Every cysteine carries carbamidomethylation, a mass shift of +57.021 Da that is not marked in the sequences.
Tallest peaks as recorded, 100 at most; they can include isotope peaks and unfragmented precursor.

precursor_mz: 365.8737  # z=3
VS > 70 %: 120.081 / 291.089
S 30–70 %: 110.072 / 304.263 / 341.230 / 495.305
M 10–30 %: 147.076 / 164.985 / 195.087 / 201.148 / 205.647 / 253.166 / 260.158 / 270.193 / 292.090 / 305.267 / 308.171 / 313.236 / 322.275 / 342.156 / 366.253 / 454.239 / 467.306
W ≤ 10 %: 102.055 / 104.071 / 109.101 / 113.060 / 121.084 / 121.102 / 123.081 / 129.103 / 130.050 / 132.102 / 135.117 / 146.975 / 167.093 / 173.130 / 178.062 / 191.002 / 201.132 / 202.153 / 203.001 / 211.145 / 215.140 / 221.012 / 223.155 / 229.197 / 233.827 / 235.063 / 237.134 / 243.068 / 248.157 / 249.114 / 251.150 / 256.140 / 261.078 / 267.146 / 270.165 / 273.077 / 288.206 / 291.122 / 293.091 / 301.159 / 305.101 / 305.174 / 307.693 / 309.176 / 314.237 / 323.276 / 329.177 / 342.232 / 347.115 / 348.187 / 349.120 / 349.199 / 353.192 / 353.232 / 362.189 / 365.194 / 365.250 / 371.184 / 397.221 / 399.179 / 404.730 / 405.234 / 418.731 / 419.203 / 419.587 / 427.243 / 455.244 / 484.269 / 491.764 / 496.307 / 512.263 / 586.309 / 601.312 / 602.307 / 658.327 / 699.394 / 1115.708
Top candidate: IRAPGFGHLQ
Estimated probability: 99%
Modifications: none; Elemental formula: C50H78N16O12; Calculated monoisotopic mass: 1094.5985 Da; Share of listed intensity explained: 42%; Backbone bonds with an ion: 9 of 9; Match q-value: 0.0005; Order taken from the database: none
Fragment ions: y1 (147.076); y2 (260.158); y3 (397.221); y4 (454.239); y5 (601.312); y5²⁺ (301.159); y6 (658.327); y9²⁺ (491.764); b2 (270.193); b3 (341.230); b5 (495.305); b5²⁺ (248.157); b7 (699.394); b8²⁺ (418.731); y1-NH3 (130.050); b2-NH3 (253.166); a3 (313.236); a5 (467.306); GHL internal (308.171); FGH internal (342.156); GFGH internal (399.179); FGHL internal (455.244); imm. H (110.072); imm. F (120.081); imm. F iso1 (121.084); GHL internal iso1 (309.176); a3 iso1 (314.237); b3 iso1 (342.232); b5 iso1 (496.307)

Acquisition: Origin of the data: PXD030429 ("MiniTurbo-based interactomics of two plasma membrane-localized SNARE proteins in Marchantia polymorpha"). The sample was obtained from Marchantia polymorpha. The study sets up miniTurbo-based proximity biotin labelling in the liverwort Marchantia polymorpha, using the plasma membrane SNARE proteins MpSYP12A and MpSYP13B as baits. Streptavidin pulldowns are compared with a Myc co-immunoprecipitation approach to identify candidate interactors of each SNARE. The enzyme used for digestion was trypsin. The instrument was Q Exactive, and the fragmentation method was HCD.